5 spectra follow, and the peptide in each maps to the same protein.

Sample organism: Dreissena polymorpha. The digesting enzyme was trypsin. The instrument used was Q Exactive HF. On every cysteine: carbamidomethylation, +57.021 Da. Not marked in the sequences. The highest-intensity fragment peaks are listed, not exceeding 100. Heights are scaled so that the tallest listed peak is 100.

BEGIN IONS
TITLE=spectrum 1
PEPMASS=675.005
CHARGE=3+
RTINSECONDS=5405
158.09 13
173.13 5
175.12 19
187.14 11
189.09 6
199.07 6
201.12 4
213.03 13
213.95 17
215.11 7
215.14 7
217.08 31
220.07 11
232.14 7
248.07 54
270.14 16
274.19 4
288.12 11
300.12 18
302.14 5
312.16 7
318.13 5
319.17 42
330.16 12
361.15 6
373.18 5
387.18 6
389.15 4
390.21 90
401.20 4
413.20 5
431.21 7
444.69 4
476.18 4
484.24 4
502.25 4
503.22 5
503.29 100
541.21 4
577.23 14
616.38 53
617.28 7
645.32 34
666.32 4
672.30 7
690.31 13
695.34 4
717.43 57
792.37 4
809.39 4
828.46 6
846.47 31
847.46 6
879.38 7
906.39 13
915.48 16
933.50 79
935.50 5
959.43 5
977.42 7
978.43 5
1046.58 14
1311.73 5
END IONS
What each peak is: y1 175.12, y2 232.14, y3 319.17, y4 390.21, y5 503.29, y6 616.38, y7 717.43, y8 846.47, y9 933.50, y10 1046.58, b2 248.07, b3 361.15, b4 476.18, b5 577.23, b6 690.31, b8 906.39, b9 977.42, y1-NH3 158.09, y2-NH3 215.11, y3-NH3 302.14, y4-NH3 373.18, y8-H2O 828.46, y9-H2O 915.48, b6-H2O 672.30, b9-H2O 959.43, a2 220.07, int. LS-CO 173.13, int. DT-CO 189.09, int. DT-H2O 199.07, int. LS 201.12, int. DT 217.08, int. TDA 288.12, int. SET-H2O 300.12, int. LDT-H2O 312.16, int. SET 318.13, int. LDT 330.16, int. CLD 389.15, int. LTDA 401.20
Peptide call: SCLDTLTDALSETLLASGR
Certainty: confident, 99%
Other candidates: none close

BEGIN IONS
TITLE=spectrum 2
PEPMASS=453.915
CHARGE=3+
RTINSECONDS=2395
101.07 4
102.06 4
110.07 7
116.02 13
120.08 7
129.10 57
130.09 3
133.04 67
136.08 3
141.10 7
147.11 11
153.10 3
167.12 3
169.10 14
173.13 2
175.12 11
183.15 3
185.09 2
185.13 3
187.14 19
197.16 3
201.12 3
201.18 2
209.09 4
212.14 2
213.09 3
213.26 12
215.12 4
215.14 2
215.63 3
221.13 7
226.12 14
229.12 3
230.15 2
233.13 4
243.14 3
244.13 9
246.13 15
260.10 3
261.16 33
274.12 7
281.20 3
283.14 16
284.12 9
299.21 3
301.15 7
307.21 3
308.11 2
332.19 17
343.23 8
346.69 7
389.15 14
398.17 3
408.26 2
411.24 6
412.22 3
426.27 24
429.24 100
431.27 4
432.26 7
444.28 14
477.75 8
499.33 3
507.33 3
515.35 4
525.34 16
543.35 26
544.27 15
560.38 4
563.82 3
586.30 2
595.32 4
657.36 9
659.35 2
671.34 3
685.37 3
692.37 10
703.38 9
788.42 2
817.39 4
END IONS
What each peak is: y1 147.11, y2 261.16, y3 332.19, y4 429.24, y4^2 215.12, y5 544.27, y6 657.36, y7 817.39, b2 230.15, b3 343.23, b4 444.28, b5 543.35, b6 703.38, y1-H2O 129.10, y1-NH3 130.09, y2-H2O 243.14, y2-NH3 244.13, y4-H2O 411.24, y4-NH3 412.22, b2-H2O 212.14, b4-H2O 426.27, b5-H2O 525.34, b6-H2O 685.37, a5 515.35, int. PA-CO 141.10, int. PA 169.10, int. TV-CO 173.13, int. DP-CO 185.09, int. TI-CO 187.14, int. TV 201.12, int. DP 213.09, int. TI 215.14, int. LD 229.12, int. CL-CO 246.13, int. VC 260.10, int. CL 274.12, int. PAN 283.14, int. DPA 284.12, int. CLD 389.15, int. DPAN 398.17, imm C(cam) 133.04
Peptide call: KTITVCLDPANK
Certainty: confident, 99%
Other candidates: none close

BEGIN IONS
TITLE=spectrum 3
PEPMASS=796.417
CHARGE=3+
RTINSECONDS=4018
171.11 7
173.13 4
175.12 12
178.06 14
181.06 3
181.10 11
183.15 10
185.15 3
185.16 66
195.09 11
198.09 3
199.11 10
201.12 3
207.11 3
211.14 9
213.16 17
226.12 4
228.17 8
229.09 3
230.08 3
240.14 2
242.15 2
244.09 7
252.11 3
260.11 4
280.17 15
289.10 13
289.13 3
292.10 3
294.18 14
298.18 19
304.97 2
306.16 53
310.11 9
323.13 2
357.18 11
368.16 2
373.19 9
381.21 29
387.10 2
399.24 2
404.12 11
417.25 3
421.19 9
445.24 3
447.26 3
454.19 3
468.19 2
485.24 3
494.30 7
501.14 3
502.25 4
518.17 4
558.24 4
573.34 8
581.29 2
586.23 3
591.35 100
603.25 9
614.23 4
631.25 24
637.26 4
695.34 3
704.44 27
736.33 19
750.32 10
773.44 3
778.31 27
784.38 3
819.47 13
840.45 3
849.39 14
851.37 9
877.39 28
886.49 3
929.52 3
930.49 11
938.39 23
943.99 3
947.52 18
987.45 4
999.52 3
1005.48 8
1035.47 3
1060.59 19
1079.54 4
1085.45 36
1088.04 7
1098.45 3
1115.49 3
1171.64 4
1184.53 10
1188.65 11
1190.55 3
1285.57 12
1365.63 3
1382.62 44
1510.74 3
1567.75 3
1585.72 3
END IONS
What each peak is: y2 294.18, y3 381.21, y4 494.30, y5 591.35, y6 704.44, y7 819.47, y8 947.52, y9 1060.59, y10 1188.65, y15^2 886.49, y16^2 943.99, y18^2 1088.04, b2 213.16, b3 373.19, y5-H2O 573.34, y8-H2O 929.52, y8-NH3 930.49, y10-NH3 1171.64, y17-NH3^2 999.52, y18-NH3^2 1079.54, a2 185.16, int. PLS-H2O 280.17, int. PLS 298.18, int. IQD 357.18, int. CQD 404.12, int. PLSF 445.24, int. QIQD 485.24, int. CQDN 518.17
Peptide call: LVCQDNLNNKQIQDIPLSFK
Certainty: confident, 99%
Other candidates: none close
Likely also present: HGDTGYFVKPTVFSDVTDDMR [z=3] - y1 175.12, b2 195.09, y2 306.16, b3 310.11, y3 421.19, b5 468.19, b6 631.25, y5 637.26, y6 736.33, b7 778.31, b8 877.39, y8 938.39, b9 1005.48, y9 1085.45, y10 1184.53, y11 1285.57, y12 1382.62

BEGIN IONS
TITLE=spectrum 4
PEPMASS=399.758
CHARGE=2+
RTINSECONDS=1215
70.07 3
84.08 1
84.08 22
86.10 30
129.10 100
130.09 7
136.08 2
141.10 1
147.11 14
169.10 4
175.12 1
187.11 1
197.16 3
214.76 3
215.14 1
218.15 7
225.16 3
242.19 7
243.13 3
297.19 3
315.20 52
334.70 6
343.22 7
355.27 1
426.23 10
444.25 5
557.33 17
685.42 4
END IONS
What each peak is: y1 147.11, y2 218.15, y3 315.20, y4 444.25, y5 557.33, y6 685.42, y6^2 343.22, b2 242.19, b3 355.27, y1-H2O 129.10, y1-NH3 130.09, y3-H2O 297.19, y4-H2O 426.23, y6-NH3^2 334.70, b2-NH3 225.16, int. PA-CO 141.10, int. PA 169.10, int. IE-CO 215.14, int. IE 243.13, imm P 70.07, imm K-NH3 84.08, imm L/I 86.10
Peptide call: LKIEPAK
Certainty: confident, 99%
Other candidates: none close

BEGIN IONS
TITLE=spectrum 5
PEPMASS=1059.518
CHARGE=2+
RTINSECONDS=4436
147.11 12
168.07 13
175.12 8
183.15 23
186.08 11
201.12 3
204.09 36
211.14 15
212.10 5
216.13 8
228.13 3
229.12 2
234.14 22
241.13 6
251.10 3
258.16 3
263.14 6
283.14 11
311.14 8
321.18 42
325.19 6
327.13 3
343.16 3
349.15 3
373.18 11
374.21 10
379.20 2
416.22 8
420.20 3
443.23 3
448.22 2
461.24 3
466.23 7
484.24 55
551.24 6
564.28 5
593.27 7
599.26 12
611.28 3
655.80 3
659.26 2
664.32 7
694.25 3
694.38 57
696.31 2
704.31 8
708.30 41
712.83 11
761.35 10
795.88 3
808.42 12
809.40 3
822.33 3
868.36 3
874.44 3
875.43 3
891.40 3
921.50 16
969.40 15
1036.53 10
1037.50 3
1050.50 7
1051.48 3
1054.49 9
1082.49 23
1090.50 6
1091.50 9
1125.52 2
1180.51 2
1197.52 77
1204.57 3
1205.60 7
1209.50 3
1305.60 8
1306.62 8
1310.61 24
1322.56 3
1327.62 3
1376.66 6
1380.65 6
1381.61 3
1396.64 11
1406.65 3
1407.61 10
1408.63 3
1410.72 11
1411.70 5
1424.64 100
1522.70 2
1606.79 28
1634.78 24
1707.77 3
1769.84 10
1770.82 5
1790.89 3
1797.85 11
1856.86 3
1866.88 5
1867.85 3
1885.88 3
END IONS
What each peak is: y1 147.11, y2 234.14, y3 321.18, y4 484.24, y6 694.38, y7 808.42, y8 921.50, y9 1036.53, y12 1410.72, b2 258.16, b3 373.18, b5 593.27, b6 708.30, b7 822.33, b8 969.40, b9 1082.49, b10 1197.52, b10^2 599.26, b11 1310.61, b11^2 655.80, b12 1424.64, b12^2 712.83, b13^2 761.35, b14 1634.78, b15 1797.85, y2-H2O 216.13, y4-H2O 466.23, b2-NH3 241.13, b12-H2O 1406.65, b12-NH3 1407.61, b12-NH3^2 704.31, b16-H2O 1866.88, b16-NH3 1867.85, a9 1054.49, a12 1396.64, a14 1606.79, a15 1769.84, parent-H2O^2 1050.50, int. PI-CO 183.15, int. ID-CO 201.12, int. PI 211.14, int. NP 212.10, int. LN 228.13, int. ID 229.12, int. YS 251.10, int. LNP 325.19, int. DLN 343.16, int. PIY 374.21, int. PIYS 461.24
Peptide call: TRDGYDNFIDLNPIYSSK
Certainty: probable, 90%
Other candidates: none close

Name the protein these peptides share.
NTR domain-containing protein (DPMN_172131, A0A9D4E2J1).